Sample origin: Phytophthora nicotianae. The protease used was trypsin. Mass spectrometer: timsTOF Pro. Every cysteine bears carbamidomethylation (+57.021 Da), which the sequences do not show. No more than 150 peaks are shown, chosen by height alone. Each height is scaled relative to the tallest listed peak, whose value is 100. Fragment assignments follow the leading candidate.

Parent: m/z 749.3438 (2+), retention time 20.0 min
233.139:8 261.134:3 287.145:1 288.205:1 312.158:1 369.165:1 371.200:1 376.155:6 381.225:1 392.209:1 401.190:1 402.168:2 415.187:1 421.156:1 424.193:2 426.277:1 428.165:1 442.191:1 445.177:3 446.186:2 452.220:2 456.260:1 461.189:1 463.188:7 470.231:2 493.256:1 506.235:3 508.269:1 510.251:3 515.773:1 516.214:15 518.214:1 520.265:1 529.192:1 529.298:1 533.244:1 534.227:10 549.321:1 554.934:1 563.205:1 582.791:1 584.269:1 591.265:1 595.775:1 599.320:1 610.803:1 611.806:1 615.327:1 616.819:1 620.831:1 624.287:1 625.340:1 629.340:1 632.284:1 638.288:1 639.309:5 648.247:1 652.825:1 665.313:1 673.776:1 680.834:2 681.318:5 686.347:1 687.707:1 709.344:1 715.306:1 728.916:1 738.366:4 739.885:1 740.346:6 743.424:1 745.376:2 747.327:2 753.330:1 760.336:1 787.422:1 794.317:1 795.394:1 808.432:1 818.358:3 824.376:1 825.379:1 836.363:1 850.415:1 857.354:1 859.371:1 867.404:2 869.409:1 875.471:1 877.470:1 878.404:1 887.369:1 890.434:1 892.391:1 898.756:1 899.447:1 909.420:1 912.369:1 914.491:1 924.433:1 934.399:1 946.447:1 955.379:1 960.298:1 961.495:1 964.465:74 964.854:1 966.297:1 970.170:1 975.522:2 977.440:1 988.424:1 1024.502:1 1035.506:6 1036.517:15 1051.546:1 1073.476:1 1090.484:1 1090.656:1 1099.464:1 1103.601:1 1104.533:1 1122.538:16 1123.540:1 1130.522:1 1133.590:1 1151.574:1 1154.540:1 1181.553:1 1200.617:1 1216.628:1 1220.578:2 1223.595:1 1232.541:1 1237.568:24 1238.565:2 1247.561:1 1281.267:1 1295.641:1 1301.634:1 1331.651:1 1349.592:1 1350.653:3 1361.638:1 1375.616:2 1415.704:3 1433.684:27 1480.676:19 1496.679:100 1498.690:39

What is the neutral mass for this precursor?
Take the m/z, subtract 1.00728, multiply what remains by 2, and you get 1496.673 Da.

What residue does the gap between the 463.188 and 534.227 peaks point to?
The gap is 71.039, which matches alanine (A), residue mass 71.037.

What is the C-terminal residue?
That is lysine (K).

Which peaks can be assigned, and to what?
312.158: b3-CH4SO, 376.155: b3, 445.177: b4-H2O, 463.188: b4, 510.251: y4, 516.214: b5-H2O, 534.227: b5, 639.309: y5, 738.366: y6, 740.346: prec-H2O^2+, 747.327: internal PEVEEY, 760.336: b7, 795.394: b8-CH4SO, 867.404: y7, 924.433: b9-CH4SO, 946.447: y8-H2O, 964.465: y8, 988.424: b9, 1035.506: y9, 1099.464: b10-H2O, 1104.533: y10-H2O, 1122.538: y10, 1123.540: y10 isotope, 1237.568: y11, 1238.565: y11 isotope, 1350.653: y12

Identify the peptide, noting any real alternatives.
M[+15.9949]IDSAPEVEEYAK
Confidence: secure, 99%
Competing matches: nothing close

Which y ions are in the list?
y4, y5, y6, y7, y8, y9, y10, y11 and y12.

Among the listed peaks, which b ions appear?
b3, b4, b5, b7 and b9.

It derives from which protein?
glycerol kinase (AM587_10012998, A0A0W8D2E6), residues 374 to 386; number of other genes with the same peptide: 3.